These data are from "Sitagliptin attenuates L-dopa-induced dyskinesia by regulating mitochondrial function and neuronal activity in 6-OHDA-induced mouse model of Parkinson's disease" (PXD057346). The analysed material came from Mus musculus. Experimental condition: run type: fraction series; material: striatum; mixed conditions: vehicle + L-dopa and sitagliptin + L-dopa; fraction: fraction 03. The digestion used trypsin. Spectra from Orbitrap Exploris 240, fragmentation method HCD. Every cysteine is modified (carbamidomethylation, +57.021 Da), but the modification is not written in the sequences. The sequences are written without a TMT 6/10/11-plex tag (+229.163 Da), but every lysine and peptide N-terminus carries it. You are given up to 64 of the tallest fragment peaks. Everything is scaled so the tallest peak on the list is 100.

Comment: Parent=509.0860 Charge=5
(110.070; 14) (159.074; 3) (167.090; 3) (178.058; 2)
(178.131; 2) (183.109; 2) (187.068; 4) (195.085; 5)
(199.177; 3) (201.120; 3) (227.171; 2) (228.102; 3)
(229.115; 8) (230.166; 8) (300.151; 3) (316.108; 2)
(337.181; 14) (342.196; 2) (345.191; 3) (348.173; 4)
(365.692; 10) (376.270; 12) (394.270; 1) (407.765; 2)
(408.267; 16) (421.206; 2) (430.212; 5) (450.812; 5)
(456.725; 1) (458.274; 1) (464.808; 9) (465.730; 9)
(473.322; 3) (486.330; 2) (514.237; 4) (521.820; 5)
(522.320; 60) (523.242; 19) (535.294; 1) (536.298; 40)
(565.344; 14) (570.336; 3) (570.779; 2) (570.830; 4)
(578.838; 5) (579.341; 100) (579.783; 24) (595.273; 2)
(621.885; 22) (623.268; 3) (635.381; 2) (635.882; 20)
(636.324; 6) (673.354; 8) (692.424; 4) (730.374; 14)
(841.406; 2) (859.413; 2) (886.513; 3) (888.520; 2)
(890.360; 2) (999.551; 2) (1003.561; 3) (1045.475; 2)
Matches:
#1 DLKLDNILLDAEGHCK (99%)
Modified residues: only the fixed ones
Formula: C103[13C]12H192N25[15N]3O33S
Calculated monoisotopic mass: 2540.4241 Da
Precursor error: -12.0 ppm
Explained intensity: 84%
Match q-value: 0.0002
From protein: Protein kinase C epsilon type (Prkce, P16054)
Location: 532-547
Species: Mus musculus
Precursor neutral mass: 2540.394 Da
Residues the ladder does not order: none
Peaks accounted for: b6++ = 579.341, b5++ = 522.320, y2 = 536.298, y8++ = 579.783, b7++ = 635.882, y7++ = 523.242, b3++ = 408.267, y3++ = 337.181, imm H = 110.070, y4 = 730.374, y1 = 376.270, y4++ = 365.692, b4++ = 464.808, y6++ = 465.730, int. LD = 229.115, cleaved tag = 230.166, y3 = 673.354, y9++ = 636.324, y5++ = 430.212, int. GH = 195.085, int. DA = 187.068, y7-H2O++ = 514.237, b8++ = 692.424, b6-NH3++ = 570.830, int. IL-CO = 199.177, int. LD-CO = 201.120, b1 = 345.191, int. GH-CO = 167.090, int. LDA = 300.151, b14++ = 1003.561, int. DA-CO = 159.074, b6-H2O++ = 570.336, y5 = 859.413, y5-H2O++ = 421.206, int. LLD = 342.196, y5-H2O = 841.406, y7 = 1045.475, int. IL = 227.171, y8-H2O++ = 570.779, int. DAE = 316.108, b2 = 458.274, y6-H2O++ = 456.725